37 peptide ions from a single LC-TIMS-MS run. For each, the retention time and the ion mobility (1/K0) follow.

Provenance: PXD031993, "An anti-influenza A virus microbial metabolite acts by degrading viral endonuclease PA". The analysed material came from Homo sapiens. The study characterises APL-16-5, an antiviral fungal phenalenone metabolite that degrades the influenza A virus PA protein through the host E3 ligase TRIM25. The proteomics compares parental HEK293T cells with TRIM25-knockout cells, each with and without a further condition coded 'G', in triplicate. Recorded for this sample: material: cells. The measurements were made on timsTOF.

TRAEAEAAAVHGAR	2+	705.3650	7.5	1.007
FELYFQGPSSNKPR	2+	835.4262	46.7	1.107
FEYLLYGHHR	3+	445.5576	32.6	0.761
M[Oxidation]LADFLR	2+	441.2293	49.6	0.857
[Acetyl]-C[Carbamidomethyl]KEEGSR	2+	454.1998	8.9	0.828
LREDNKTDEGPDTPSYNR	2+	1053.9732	10.4	1.160
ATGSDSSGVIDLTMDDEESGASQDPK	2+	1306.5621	48.1	1.279
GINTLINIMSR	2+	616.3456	69.6	0.935
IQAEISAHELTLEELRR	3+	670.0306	46.7	0.944
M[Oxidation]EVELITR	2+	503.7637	30.0	0.853
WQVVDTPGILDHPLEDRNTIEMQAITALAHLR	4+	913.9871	84.2	1.117
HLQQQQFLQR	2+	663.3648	19.3	0.975
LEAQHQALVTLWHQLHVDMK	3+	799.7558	64.9	1.052
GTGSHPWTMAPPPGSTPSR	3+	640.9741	32.5	0.826
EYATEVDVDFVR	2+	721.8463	53.2	1.003
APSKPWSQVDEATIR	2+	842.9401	33.7	1.080
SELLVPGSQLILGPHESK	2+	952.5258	65.1	1.253
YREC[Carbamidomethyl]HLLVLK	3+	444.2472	27.4	0.807
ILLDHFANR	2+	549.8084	35.8	0.909
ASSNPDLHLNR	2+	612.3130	14.9	0.932
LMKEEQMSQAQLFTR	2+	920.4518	39.2	1.137
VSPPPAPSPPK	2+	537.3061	22.0	0.865
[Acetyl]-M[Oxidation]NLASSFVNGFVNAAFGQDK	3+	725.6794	66.2	0.887
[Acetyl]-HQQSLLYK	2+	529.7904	14.0	0.863
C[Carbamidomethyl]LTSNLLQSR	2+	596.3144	37.6	0.930
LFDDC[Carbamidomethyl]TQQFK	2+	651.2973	36.5	0.951
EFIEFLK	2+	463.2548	62.2	0.844
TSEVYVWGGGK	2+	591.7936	37.4	0.891
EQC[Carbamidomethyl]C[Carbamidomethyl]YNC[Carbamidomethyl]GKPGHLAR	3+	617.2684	8.3	0.856
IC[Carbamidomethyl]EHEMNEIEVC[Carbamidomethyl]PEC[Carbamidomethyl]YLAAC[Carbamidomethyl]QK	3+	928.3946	57.2	0.994
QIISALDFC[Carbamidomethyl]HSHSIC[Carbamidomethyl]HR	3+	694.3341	37.3	0.935
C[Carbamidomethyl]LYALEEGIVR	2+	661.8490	56.9	0.969
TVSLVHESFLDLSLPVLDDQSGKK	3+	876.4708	79.3	1.122
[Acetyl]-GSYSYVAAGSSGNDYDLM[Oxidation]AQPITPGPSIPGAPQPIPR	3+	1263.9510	62.1	1.133
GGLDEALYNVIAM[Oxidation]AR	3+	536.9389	47.6	0.810
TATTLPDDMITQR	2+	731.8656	41.9	1.001
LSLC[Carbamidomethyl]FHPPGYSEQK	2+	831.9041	47.8	1.094